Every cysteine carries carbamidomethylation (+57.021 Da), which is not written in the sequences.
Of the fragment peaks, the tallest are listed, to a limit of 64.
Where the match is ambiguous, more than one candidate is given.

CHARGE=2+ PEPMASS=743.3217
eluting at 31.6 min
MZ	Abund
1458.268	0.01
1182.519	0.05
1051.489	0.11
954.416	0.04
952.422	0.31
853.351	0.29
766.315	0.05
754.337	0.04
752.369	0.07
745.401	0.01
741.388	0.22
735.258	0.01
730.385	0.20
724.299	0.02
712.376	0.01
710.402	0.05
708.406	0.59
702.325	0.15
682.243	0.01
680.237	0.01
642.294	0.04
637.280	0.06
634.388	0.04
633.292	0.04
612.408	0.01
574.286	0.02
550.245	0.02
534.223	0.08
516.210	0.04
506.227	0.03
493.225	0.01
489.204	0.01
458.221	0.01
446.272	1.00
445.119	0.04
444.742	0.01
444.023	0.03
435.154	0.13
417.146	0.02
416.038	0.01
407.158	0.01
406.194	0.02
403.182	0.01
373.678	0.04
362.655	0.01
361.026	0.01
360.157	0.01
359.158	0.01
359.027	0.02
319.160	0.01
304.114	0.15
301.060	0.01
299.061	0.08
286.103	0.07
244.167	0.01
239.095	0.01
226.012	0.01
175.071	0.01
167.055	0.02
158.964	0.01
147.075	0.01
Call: SSEMVVSESGSSDGK (confidence 0.99)
Modifications: none; Molecular formula: C57H96N16O28S; Bond coverage: 11 of 14; Order taken from the database: D13-K15
What each peak is:
952.422: y10
853.351: y9
304.114: b3
435.154: b4
1051.489: y11
534.223: b5
286.103: b3-H2O
637.280: y7
1182.519: y12
766.315: y8
516.210: b5-H2O
633.292: b6
506.227: a5
417.146: b4-H2O
406.194: y4
550.245: y6
360.157: internal EMV
175.071: b2
493.225: y5
403.182: internal VSES
319.160: y3
147.075: a2
407.158: a4

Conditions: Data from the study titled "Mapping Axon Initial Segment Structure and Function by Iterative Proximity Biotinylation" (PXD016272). The sample material stems from Rattus norvegicus. The sample: strain: Sprague-Dawley; material: primary hippocampal neurons; extract: streptavidin pull-down of biotinylated proteins. Proteins were cut into peptides with trypsin. MS2 fragmentation method: HCD.